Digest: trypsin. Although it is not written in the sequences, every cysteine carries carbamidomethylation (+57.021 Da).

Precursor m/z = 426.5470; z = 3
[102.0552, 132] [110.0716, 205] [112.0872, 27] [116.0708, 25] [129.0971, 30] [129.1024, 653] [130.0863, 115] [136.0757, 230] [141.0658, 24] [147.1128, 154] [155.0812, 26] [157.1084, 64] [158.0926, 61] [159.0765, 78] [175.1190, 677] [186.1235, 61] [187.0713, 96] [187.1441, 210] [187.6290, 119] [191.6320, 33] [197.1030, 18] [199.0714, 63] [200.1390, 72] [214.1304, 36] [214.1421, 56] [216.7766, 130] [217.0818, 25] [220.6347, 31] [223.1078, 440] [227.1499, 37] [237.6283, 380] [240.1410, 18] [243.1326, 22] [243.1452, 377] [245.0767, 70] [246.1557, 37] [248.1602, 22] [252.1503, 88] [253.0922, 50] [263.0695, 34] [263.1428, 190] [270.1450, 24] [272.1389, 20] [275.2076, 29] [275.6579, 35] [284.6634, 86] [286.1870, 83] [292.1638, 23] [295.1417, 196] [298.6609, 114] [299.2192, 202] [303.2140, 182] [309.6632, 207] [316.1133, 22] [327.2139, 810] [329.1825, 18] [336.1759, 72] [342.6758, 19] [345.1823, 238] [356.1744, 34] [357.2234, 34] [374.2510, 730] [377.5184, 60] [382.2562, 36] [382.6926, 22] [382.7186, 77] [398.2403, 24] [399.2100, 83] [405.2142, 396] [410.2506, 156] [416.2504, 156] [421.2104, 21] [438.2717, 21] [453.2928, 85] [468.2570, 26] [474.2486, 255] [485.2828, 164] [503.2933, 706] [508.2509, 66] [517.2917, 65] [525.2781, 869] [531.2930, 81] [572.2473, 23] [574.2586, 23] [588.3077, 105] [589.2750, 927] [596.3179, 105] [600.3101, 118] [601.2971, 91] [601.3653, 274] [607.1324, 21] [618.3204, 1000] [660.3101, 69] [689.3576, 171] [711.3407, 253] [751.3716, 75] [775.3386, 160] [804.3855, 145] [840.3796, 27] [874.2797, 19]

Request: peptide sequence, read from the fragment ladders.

Neutral mass 1276.619 Da (precursor m/z 426.5470, 3+).

y ions read from the C-terminal end; the starting point is water plus a proton (19.018):
y1 175.1190: +156.1012 = R
y2 303.2140: +128.0950 = K
y3 374.2510: +71.0370 = A
y4 503.2933: +129.0423 = E
y5 618.3204: +115.0271 = D
y6 689.3576: +71.0372 = A
y7 804.3855: +115.0279 = D
Remainder from the last y ion to MH+: 473.24 = an unread stretch

From a start of one proton (1.007), the b ions read from the N-terminal end:
b2 214.1304: +213.1231 = maybe G + R, or N + V; order not shown
b3 327.2139: +113.0835 = L/I
b4 474.2486: +147.0347 = M(+15.99)
b5 589.2750: +115.0264 = D
b6 660.3101: +71.0351 = A
b7 775.3386: +115.0285 = D

These singly charged ions give only part of the sequence: <gap 213.1231>LM(ox)DADEAKR. Leu and Ile weigh the same, so both are written L.

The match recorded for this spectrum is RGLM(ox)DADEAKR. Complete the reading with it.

213.1231 = RG (calculated 213.123)
Peptide mass: 1276.619 Da (calculated).

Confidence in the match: very strong, 99%
Fragment matches: y1 +R 175.1190; y2 +K 303.2140; y3 +A 374.2510; y3^2 187.6290; y4 +E 503.2933; y4^2 252.1503; y5 +D 618.3204; y5^2 309.6632; y6 +A 689.3576; y6^2 345.1823; y7 +D 804.3855; b2 +RG 214.1304; b3 +L 327.2139; b4 +M(ox) 474.2486; b4^2 237.6283; b5 +D 589.2750; b5^2 295.1417; b6 +A 660.3101; b7 +D 775.3386; y1-18 157.1084; y1-17 158.0926; y2-17 286.1870; y3-17 357.2234; y4-18 485.2828; y4-18^2 243.1452; y5-18 600.3101; y5-17 601.2971; y6-18^2 336.1759; b2-17 197.1030; b4-64 410.2506; b5-64 525.2781; b5-17 572.2473; b6-64 596.3179; b7-64 711.3407; b8-64 840.3796; a3 299.2192; parent-64^3 405.2142; internal DA-28 159.0765; internal DA 187.0713; internal AK 200.1390; internal DE-28 217.0818; internal DE 245.0767; internal M(ox)D 263.0695; internal ADE 316.1133; internal EAK 329.1825; Imm-E 102.0552; Imm-R-17 112.0872